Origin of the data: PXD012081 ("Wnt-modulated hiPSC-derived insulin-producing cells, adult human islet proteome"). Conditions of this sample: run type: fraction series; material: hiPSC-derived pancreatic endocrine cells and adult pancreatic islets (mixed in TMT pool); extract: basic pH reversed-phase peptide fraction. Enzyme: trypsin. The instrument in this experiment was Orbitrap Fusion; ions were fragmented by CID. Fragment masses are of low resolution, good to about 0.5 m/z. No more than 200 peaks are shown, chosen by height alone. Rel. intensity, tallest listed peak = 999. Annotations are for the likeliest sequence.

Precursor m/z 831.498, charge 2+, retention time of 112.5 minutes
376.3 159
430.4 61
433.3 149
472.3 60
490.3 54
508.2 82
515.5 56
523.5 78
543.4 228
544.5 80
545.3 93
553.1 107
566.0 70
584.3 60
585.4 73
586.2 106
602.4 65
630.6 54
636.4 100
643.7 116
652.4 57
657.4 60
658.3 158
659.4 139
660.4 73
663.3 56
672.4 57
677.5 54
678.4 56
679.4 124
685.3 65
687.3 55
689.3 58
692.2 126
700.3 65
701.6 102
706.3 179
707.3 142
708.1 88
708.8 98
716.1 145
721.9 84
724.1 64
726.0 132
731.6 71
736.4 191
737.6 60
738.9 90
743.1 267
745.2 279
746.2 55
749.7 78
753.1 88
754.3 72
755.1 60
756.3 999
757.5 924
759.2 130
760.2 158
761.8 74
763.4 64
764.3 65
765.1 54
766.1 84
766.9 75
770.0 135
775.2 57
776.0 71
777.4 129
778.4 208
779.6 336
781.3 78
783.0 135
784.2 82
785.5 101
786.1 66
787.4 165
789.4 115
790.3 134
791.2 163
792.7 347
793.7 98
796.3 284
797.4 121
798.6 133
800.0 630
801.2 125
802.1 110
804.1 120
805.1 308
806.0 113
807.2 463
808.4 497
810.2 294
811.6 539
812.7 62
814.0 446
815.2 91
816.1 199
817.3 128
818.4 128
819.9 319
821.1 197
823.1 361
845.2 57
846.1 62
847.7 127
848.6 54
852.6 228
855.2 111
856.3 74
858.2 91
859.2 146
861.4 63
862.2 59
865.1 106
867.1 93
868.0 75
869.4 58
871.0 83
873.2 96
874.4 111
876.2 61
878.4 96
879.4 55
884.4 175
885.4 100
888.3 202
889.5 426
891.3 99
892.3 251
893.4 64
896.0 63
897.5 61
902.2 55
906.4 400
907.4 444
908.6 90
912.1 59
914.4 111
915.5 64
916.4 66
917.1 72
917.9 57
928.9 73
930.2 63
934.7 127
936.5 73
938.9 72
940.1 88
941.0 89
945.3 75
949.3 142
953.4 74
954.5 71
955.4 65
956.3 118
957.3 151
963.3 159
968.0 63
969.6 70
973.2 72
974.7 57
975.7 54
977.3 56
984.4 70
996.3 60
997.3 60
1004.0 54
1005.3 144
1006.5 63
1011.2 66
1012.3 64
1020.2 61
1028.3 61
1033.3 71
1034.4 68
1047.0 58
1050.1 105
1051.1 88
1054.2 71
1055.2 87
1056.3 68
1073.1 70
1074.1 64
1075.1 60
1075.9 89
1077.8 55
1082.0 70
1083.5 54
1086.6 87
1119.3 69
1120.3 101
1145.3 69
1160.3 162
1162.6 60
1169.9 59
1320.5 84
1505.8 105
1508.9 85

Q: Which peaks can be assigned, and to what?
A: y1 (376.3) | y2 (433.3) | y5 (756.3) | y6 (855.2) | y7 (956.3) | b3 (543.4) | b4 (706.3) | b5 (807.2) | b6 (906.4) | b5-H2O (789.4) | b6-H2O (888.3) | b3 M+1 (544.5) | y6 M+1 (856.3)

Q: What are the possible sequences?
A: (tmt)-LSLYTVPPEGK(tmt)
Chance of being right: 0.99

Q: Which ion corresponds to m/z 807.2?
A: That's b5 at m/z 807.2, in other words the first 5 residues (LSLYT), charge 1+.